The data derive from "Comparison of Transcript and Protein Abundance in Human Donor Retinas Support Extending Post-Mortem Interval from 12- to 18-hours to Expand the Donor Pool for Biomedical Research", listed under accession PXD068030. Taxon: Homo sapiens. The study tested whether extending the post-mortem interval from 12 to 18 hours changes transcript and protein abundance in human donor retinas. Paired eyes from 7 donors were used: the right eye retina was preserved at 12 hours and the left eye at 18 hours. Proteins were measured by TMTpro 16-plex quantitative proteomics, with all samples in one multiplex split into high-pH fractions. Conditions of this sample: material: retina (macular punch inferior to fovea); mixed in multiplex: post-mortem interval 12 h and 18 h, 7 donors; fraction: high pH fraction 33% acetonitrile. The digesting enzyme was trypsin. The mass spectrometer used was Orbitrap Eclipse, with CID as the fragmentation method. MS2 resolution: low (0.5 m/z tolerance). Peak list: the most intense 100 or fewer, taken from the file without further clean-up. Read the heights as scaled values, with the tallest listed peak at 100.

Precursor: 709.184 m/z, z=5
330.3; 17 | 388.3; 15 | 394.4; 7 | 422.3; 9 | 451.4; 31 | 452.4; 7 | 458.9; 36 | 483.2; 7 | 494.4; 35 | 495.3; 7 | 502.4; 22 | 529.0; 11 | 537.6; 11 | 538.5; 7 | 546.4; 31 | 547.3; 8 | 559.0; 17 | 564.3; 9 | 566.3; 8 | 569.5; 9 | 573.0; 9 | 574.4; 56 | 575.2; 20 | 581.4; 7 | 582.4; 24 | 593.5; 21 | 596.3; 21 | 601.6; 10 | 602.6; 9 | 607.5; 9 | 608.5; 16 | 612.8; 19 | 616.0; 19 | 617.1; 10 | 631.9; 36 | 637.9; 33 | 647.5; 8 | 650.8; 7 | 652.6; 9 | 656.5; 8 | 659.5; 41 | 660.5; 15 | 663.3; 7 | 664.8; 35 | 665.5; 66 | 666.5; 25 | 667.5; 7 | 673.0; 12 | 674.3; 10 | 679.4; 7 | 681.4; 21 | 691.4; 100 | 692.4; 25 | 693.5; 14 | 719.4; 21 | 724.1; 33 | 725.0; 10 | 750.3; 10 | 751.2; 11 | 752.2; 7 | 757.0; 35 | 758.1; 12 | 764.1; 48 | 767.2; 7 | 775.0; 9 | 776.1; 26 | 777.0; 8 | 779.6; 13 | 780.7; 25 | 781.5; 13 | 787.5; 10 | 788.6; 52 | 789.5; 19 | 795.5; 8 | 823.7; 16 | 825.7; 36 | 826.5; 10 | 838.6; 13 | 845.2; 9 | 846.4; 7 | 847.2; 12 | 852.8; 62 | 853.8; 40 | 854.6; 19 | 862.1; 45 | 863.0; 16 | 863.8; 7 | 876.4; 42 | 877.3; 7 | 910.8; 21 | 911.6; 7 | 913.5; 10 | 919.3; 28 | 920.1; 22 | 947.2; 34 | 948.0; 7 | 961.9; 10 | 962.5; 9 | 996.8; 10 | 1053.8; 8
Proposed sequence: [TMTpro]-IGALQEASEAYLVGLFEDTNLC[Carbamidomethyl]AIHAK[TMTpro]
P(correct): 0.99
Modified residues: a TMTpro tag on the N-terminus, carbamidomethylation on C22 and a TMTpro tag on K27 | Explained intensity: 30% | Cleavages seen: 11 of 26 | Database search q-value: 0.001 | Species: Homo sapiens | Measured neutral mass: 3540.884 Da
Ions assigned:
  451.4 y1
  452.4 y1 isotope
  546.4 b3
  547.3 b3 isotope
  631.9 y14+++
  659.5 y3 or b4
  664.8 y15+++
  724.1 y10++
  757.0 y17+++
  787.5 b5
  788.6 y11++
  825.7 b13++
  852.8 y20+++
  862.1 y12++
  876.4 y21+++
  910.8 b15++
  947.2 y14++
  996.8 y15++